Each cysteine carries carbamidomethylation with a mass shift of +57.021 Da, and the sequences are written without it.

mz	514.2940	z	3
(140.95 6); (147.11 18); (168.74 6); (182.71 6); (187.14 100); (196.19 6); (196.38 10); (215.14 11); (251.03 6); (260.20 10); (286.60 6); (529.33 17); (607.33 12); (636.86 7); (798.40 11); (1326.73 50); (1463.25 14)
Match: TLLNDLARDPTAIK
Estimated confidence: 0.90
Not ruled out: none close
Modified residues: none
Explained intensity: 74%
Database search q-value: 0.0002
Protein's organism: Caenorhabditis elegans
Observed mass: 1539.860 Da
Residues the ladder does not order: T1-L2, N4-D9, P10-A12
Fragment ions: 147.11 y1; 260.20 y2; 529.33 y5; 607.33 y11++; 1326.73 y12; 215.14 b2; 187.14 a2

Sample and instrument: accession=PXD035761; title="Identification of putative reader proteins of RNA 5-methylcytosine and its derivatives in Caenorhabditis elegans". The sample analysed here came from Caenorhabditis elegans. The sample: material: whole worm lysate, RNA bait pulldown; time: gravid adult; medium: NGM plates with E. coli HB101. Enzyme used for proteolysis: trypsin. Measurements were performed with Q Exactive as the instrument. Peaks come from MaxQuant's processed lists, in which most multiply charged fragments are given as 1+.